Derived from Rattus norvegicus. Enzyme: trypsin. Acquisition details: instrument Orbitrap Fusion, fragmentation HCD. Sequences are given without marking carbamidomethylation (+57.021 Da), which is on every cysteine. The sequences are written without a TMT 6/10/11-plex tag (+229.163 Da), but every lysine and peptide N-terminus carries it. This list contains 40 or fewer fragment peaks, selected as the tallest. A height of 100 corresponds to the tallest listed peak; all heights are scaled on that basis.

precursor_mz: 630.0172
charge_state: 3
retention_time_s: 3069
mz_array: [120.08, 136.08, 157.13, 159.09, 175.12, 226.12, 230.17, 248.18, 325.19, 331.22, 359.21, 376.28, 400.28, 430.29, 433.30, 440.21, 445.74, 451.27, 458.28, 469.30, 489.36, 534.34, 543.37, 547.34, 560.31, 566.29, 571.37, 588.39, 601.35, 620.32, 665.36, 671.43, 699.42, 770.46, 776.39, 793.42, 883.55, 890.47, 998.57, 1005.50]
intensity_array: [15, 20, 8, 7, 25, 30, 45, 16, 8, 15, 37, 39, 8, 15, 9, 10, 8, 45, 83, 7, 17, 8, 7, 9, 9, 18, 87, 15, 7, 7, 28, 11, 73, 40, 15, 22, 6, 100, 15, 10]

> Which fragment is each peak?
immonium Y 136.08, y1 175.12, internal PQ 226.12, tag ion 230.17, internal PQV 325.19, a1 331.22, b1 359.21, a2 430.29, internal DPQV 440.21, y7^2+ 445.74, y3 451.27, b2 458.28, a3 543.37, y4 566.29, b3 571.37, y5 665.36, a4 671.43, b4 699.42, b5 770.46, y6-NH3 776.39, y6 793.42, b6 883.55, y7 890.47, b7 998.57, y8 1005.50

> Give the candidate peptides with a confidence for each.
EVLQALDPQVDYLR (prob. 0.99)

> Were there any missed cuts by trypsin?
Missed sites: 0.

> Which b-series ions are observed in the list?
b1, b2, b3, b4, b5, b6 and b7.

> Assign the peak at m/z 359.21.
You are looking at b1 at m/z 359.21, which corresponds to the first residue (E), charge 1+.